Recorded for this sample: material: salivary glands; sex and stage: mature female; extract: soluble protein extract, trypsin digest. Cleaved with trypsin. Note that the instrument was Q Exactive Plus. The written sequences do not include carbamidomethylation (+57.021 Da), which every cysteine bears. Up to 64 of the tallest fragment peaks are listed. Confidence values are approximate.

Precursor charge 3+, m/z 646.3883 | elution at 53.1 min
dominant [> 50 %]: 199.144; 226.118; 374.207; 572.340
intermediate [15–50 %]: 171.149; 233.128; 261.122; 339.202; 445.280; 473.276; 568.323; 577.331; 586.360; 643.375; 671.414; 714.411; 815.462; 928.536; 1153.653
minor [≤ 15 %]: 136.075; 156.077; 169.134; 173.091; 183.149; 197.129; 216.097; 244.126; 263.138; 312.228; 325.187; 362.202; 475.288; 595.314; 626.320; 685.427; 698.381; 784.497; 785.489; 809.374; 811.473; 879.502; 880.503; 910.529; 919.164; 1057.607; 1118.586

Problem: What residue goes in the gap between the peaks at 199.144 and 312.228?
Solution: Observed difference: 113.084. Matching residue: leucine or isoleucine (L/I). Residue mass: 113.084.

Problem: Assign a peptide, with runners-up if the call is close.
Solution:
#1 VVLPYLVPQLTAAPINTK (very high)

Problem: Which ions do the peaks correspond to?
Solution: imm. Y 136.075; internal VP-CO 169.134; a2 171.149; y3-NH3++ 173.091; internal VP 197.129; b2 199.144; internal NT 216.097; internal PQ 226.118; internal PY-CO 233.128; internal TAA 244.126; internal PY 261.122; b3 312.228; internal VPQ 325.187; internal PQL 339.202; y3 362.202; internal LPY 374.207; internal VLPY 473.276; y4 475.288; y11-H2O++ 568.323; b5 572.340; y11++ 577.331; y6 643.375; b6 685.427; internal PYLVPQ 698.381; y7 714.411; b7 784.497; y8 815.462; y9-H2O 910.529; y9 928.536; y11 1153.653

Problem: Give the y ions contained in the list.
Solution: y3, y4, y6, y7, y8, y9 and y11.